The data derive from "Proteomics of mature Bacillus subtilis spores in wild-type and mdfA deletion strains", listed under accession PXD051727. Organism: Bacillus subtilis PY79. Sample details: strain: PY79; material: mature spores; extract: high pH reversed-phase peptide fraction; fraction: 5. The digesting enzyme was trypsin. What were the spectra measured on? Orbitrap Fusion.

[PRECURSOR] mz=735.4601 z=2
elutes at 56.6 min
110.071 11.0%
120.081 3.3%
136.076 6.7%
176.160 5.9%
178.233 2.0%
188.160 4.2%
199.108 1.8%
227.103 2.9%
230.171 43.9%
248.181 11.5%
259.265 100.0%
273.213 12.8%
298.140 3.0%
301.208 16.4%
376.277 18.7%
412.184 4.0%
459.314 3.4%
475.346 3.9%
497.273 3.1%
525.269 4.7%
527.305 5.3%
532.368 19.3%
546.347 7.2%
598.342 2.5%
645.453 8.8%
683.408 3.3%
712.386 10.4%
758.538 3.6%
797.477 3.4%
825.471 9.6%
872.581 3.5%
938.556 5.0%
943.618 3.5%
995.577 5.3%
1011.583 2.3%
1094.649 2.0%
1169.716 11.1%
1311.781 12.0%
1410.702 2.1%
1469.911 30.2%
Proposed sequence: [TMT6plex]-APEANLIGVK[TMT6plex]
Chance of being right: 0.99
Modifications: a TMT 6/10/11-plex tag on the N-terminus and a TMT 6/10/11-plex tag on K10; Chemical formula: C61[13C]8H118N14[15N]2O18; Calculated monoisotopic mass: 1468.9019 Da; Error: +2.5 ppm; Share of listed intensity explained: 56%; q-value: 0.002; Protein: Serine protease AprX (aprX, O31788); Position in protein: 210-219; Termini: one end was not made by the enzyme; Order not fixed by the main ion series: P2-E3
Interpreted peaks: 230.17: whole tag | 273.21: a1 | 298.14: internal PEA | 301.21: b1 | 376.28: y1 | 412.18: internal PEAN | 475.35: y2 | 525.27: internal PEANL | 527.31: b3 | 532.37: y3 | 598.34: b4 | 645.45: y4 | 712.39: b5 | 758.54: y5 | 797.48: a6 | 825.47: b6 | 872.58: y6 | 938.56: b7 | 943.62: y7 | 995.58: b8 | 1094.65: b9 | 1169.72: y9 | 1469.91: precursor